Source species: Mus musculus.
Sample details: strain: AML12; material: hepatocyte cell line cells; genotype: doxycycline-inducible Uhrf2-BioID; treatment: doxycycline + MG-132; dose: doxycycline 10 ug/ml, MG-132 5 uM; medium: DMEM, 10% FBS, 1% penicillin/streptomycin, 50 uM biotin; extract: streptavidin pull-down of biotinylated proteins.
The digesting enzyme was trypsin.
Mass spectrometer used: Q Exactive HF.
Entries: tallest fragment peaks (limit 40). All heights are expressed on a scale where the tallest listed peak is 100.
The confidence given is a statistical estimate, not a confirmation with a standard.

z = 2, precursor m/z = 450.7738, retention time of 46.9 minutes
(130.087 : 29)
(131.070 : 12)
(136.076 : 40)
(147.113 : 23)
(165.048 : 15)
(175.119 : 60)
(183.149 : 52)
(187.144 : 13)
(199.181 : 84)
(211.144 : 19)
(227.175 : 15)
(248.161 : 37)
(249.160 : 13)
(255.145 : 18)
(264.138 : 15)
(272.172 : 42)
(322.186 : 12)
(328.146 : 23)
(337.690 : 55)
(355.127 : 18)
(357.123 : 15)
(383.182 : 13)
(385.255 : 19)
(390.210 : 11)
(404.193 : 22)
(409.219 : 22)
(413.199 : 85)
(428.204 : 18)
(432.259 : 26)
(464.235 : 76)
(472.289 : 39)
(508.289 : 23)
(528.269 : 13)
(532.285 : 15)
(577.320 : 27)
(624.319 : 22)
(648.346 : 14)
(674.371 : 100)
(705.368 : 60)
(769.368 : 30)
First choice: ILPISETK
ID confidence: almost certain
Could also be: none
Theoretical neutral mass: 899.5328 Da; Mass error: +0.3 ppm; Matched intensity: 37%; Bonds covered: 5 of 7; Protein: Protein SON (Son, Q9QX47); Taxon: Mus musculus; Measured neutral mass: 899.533 Da; Order not fixed by the main ion series: S5-E6
Assignments: y_6 (674.371), a_2 (199.181), y_4 (464.235), y_6++ (337.690), y_2 (248.161), y_1-NH3 (130.087), y_5 (577.320), y_1 (147.113), b_2 (227.175), PISET internal (528.269)